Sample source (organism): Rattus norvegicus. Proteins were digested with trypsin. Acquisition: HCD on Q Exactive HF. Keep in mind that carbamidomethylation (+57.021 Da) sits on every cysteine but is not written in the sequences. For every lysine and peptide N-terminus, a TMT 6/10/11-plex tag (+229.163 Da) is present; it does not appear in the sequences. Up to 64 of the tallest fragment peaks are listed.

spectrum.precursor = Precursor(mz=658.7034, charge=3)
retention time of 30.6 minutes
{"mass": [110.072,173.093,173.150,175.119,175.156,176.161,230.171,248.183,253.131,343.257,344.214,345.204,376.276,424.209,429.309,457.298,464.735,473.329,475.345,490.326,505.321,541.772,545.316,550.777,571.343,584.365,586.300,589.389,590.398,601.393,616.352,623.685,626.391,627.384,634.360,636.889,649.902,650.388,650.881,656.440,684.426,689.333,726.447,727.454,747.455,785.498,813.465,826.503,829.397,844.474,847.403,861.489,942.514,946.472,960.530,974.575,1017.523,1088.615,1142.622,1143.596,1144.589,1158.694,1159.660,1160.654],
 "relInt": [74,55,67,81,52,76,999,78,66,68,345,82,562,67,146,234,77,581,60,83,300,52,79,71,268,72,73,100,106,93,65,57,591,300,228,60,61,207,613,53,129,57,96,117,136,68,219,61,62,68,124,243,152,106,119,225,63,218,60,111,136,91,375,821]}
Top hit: SEGAN[Deamidated]GTVATAAIQPK
ID confidence: probable, 95%
Modified residues: deamidation on N5 | Formula: C79[13C]8H146N20[15N]2O29 | Calculated mass: 1973.0835 Da | Mass error: +2.5 ppm | Matched intensity: 25% | Observed mass: 1973.088 Da | Residues the ladder does not order: S1-N5, G6-T7, T10-A11, A12-I13
Ions assigned:
ion	m/z
y1 +K	376.276
y2 +P	473.329
y3 +Q	601.393
y5 +AI	785.498
b5	689.333
b7 +GT	847.403
b8 +V	946.472
b9 +A	1017.523
y3-17	584.365
b7-18	829.397
intact tag	230.171